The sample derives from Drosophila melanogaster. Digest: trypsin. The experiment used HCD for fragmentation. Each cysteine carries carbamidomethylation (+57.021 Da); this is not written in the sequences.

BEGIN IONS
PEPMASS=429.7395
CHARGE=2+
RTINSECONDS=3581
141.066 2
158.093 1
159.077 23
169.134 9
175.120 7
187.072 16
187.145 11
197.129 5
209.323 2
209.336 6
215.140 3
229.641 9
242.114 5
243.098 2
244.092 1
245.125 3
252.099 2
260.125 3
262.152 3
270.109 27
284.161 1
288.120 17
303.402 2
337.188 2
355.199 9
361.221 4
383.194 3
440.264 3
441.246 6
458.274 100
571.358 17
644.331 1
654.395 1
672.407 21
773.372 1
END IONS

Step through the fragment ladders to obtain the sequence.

The precursor m/z of 429.7395 at charge 2+ translates to a neutral mass of 857.464 Da.

With water plus a proton (19.018) as the starting point, the y ladder from the C-terminus reads:
y1 175.120: +156.102 = R
y2 262.152: +87.032 = S
y3 361.221: +99.069 = V
y4 458.274: +97.053 = P
y5 571.358: +113.084 = L/I
y6 672.407: +101.049 = T
Last y ion to MH+: 186.06 = a mass that would fit W, or A + D, or E + G

Reading the b ions from the N-terminus, with a proton (1.007) as the start:
b(n) 187.072: +186.065 = a mass that would fit W, or A + D, or E + G
b(n) 288.120: +101.048 = T

From these steps alone: (186.065 Da)TLPVSR. Any L could be I.

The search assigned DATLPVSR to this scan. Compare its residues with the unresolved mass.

186.065: DA, 186.064 by calculation
Calculated mass 857.461 Da; observed 857.464 Da.

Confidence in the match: 99%
Peak annotations:
* 458.274 = y4
* 270.109 = b3-H2O
* 159.077 = a2
* 672.407 = y6
* 571.358 = y5
* 288.120 = b3
* 187.072 = b2
* 187.145 = internal TL-CO
* 229.641 = y4++
* 169.134 = internal PV-CO
* 175.120 = y1
* 441.246 = y4-NH3
* 197.129 = internal PV
* 361.221 = y3
* 383.194 = b4-H2O
* 215.140 = internal TL
* 262.152 = y2
* 440.264 = y4-H2O
* 260.125 = a3
* 245.125 = y2-NH3
* 284.161 = internal PVS
* 654.395 = y6-H2O
* 158.093 = y1-NH3